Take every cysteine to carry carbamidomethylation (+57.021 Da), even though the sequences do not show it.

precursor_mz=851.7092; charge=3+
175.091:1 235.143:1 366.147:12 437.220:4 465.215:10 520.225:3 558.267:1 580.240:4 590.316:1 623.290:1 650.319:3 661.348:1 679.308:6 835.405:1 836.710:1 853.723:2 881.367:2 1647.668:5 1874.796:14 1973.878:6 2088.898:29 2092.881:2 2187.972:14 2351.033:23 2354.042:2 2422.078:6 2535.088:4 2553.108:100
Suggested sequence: MAYVDVINAHMGADDDTTLDEEK (99%)
Mods: none | Theoretical neutral mass: 2552.1047 Da | Precursor mass error: +0.4 ppm | Share of listed intensity explained: 92% | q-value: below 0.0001 | From protein: Outer spore wall assembly protein SHE10 (SHE10, P53075) | Residues: 433-455 | Protein's organism: Saccharomyces cerevisiae | Measured neutral mass: 2552.106 Da | Order taken from the database: A9-M11, G12-D16, T17-L19, D20-K23
Annotated peaks: {"175.091": "a2", "366.147": "b3", "437.220": "a4", "465.215": "b4", "520.225": "y4", "580.240": "b5", "623.290": "b11^2+", "679.308": "b6", "835.405": "y7", "881.367": "y16^2+", "1647.668": "y15", "1874.796": "y17", "1973.878": "y18", "2088.898": "y19", "2187.972": "y20", "2351.033": "y21", "2422.078": "y22", "2553.108": "precursor"}

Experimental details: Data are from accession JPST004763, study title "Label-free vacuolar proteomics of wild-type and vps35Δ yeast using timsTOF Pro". The sample was prepared from Saccharomyces cerevisiae. Sample conditions: strain: BY4741; material: isolated vacuoles; genotype: vps35 deletion; time: stationary phase. Proteins were digested with trypsin. Tandem mass spectra were obtained on timsTOF Pro.